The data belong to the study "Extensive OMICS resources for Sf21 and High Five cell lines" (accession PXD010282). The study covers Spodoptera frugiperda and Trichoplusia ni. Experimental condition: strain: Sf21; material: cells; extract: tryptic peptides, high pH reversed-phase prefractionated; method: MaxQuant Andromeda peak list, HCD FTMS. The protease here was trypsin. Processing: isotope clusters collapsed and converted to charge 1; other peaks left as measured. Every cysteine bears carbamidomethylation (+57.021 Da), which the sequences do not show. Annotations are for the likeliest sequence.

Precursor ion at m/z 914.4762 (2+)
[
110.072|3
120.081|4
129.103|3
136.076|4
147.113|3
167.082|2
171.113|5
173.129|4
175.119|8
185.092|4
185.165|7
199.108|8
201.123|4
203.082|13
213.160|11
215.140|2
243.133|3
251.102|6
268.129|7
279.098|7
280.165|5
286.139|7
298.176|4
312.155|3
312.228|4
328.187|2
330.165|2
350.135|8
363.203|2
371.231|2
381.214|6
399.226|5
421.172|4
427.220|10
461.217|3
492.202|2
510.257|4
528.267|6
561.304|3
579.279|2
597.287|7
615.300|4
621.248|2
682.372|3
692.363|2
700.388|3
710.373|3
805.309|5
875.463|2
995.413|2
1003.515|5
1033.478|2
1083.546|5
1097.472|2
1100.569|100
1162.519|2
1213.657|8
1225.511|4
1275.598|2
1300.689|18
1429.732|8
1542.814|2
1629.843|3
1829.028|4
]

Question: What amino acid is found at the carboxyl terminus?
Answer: R, arginine.

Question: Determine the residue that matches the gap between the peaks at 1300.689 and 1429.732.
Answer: The match is glutamate (E): gap 129.043, residue mass 129.043.

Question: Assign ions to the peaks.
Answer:
175.119 → y1 +R
561.304 → y5
875.463 → y8 +NSI
1003.515 → y10 +GA
1100.569 → y11 +P
1213.657 → y12 +L
1300.689 → y13 +S
1429.732 → y14 +E
1542.814 → y15 +L
1629.843 → y16 +S
199.108 → b2 +TP
286.139 → b3 +S
399.226 → b4 +L
528.267 → b5 +E
615.300 → b6 +S
1083.546 → y11-NH3
268.129 → b3-H2O
381.214 → b4-H2O
510.257 → b5-H2O
597.287 → b6-H2O
710.373 → b7-H2O
171.113 → a2
371.231 → a4
167.082 → PS-H2O internal
173.129 → SL-CO internal
185.092 → PS internal
201.123 → SL internal
215.140 → LE-CO internal
243.133 → LE internal
280.165 → PSL-H2O internal
298.176 → PSL internal
312.155 → SLE-H2O internal
330.165 → SLE internal
427.220 → PSLE internal

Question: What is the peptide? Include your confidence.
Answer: {"TPSLESLPGANSIGSLER": 0.98}

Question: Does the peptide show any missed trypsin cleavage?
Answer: Missed sites: 0.